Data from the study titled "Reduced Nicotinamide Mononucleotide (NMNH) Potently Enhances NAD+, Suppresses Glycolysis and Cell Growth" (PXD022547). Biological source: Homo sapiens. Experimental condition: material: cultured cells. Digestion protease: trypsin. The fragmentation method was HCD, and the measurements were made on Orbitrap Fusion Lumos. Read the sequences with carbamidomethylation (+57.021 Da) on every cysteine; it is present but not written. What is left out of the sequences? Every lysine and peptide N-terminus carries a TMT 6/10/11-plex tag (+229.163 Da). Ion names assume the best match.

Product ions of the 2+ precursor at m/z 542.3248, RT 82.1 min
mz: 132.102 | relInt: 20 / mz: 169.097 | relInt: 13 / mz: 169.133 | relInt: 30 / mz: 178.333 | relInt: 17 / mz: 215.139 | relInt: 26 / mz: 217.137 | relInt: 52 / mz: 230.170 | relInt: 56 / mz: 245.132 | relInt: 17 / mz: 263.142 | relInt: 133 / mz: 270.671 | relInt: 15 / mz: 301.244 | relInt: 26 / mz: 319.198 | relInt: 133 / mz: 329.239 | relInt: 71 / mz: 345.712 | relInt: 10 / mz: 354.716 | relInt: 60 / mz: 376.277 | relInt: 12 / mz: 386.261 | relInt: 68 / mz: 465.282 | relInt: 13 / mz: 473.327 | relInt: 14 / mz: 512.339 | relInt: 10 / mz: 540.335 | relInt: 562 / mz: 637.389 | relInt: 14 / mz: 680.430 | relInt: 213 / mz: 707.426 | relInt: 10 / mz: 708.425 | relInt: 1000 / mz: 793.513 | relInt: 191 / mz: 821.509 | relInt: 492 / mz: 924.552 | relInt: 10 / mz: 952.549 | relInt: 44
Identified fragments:
y1 +L 132.102
y2 +M 263.142
b1 +V 329.239
b2 +G 386.261
b4 +PG 540.335
b5 +P 637.389
b6 +A 708.425
b7 +L 821.509
b8 +M 952.549
y2-H2O 245.132
a1 301.244
a4 512.339
a6 680.430
a7 793.513
a8 924.552
internal-PA 169.097
cleaved tag 230.170
Putative peptide: VGPGPALML (prob. 99%)
Modified residues: only the fixed ones
Elemental formula: C47[13C]4H87N10[15N]O12S
Theoretical neutral mass: 1082.6361 Da
Error: -1.0 ppm
Cleavages seen: 7 of 8
Source protein: Phosphoribosylformylglycinamidine synthase (PFAS, O15067)
Measured neutral mass: 1082.635 Da